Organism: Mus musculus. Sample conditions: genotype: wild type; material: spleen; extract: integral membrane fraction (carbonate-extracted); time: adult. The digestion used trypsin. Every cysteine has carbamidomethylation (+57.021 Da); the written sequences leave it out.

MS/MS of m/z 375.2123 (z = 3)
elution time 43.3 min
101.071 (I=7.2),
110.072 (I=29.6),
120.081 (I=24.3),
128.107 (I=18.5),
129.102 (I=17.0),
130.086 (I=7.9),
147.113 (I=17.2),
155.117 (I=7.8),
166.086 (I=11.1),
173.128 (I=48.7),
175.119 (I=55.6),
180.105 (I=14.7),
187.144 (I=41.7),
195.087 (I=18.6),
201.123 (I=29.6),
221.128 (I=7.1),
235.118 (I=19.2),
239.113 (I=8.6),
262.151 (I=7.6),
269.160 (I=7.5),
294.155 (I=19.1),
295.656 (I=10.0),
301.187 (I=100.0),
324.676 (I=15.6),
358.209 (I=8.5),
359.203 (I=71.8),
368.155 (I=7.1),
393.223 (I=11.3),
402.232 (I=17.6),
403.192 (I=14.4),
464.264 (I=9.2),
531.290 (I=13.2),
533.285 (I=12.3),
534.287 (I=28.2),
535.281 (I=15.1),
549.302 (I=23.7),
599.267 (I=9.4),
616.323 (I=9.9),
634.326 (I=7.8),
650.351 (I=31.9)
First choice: GHVVATSLPSR
Estimated probability: 0.99
Could also be: none
Molecular formula: C48H82N16O15
Error: +0.5 ppm
Intensity explained: 29%
Cleavages seen: 7 of 10
Source protein: Sialoadhesin (Siglec1, Q62230)
Protein positions: 641-651
What each peak is:
175.119: y1
262.151: y2
359.203: y3
180.105: y3 2+
195.087: b2
294.155: b3
393.223: b4
464.264: b5
634.326: b7-H2O
110.072: imm H